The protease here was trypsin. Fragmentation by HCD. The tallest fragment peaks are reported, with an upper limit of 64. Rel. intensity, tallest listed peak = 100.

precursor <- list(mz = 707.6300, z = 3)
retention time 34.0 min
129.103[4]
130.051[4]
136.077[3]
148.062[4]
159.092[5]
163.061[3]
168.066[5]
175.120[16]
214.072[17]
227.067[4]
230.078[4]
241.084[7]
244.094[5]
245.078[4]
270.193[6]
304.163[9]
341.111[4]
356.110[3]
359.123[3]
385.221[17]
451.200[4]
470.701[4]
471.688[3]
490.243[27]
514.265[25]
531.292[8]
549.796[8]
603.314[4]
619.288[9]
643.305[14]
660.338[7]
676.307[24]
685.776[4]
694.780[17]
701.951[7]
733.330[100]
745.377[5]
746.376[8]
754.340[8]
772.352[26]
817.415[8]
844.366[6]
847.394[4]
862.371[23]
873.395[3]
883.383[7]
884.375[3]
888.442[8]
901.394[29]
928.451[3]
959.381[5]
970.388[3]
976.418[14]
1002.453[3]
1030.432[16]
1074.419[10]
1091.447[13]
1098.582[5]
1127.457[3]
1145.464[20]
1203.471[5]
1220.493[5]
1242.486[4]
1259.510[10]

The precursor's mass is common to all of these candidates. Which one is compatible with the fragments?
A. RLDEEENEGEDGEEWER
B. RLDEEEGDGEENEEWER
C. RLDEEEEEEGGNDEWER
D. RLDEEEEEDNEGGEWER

D - RLDEEEEEDNEGGEWER. The counts of b and y ions that match are 9 for A, 11 for B, 14 for C and 21 for D.

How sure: 0.99
Identified fragments: immonium W at 159.092 | y_1 at 175.120 | int(DE-H2O) at 227.067 | int(DN) at 230.078 | int(NE) at 244.094 | int(DE) at 245.078 | b_2 at 270.193 | y_2 at 304.163 | int(EDN-H2O) at 341.111 | int(EDN) at 359.123 | b_3 at 385.221 | b_7 2+ at 451.200 | y_3 at 490.243 | b_4 at 514.265 | y_4 at 619.288 | b_5 at 643.305 | y_5 at 676.307 | b_11-H2O 2+ at 685.776 | b_11 2+ at 694.780 | precursor-NH3 3+ at 701.951 | y_6 at 733.330 | b_6-H2O at 754.340 | b_6 at 772.352 | y_7-H2O at 844.366 | y_7 at 862.371 | a_7 at 873.395 | b_7-H2O at 883.383 | b_7-NH3 at 884.375 | b_7 at 901.394 | y_8-NH3 at 959.381 | y_8 at 976.418 | b_8 at 1030.432 | y_9-NH3 at 1074.419 | y_9 at 1091.447 | b_9-H2O at 1127.457 | b_9 at 1145.464 | y_10-NH3 at 1203.471 | y_10 at 1220.493 | b_10-NH3 at 1242.486 | b_10 at 1259.510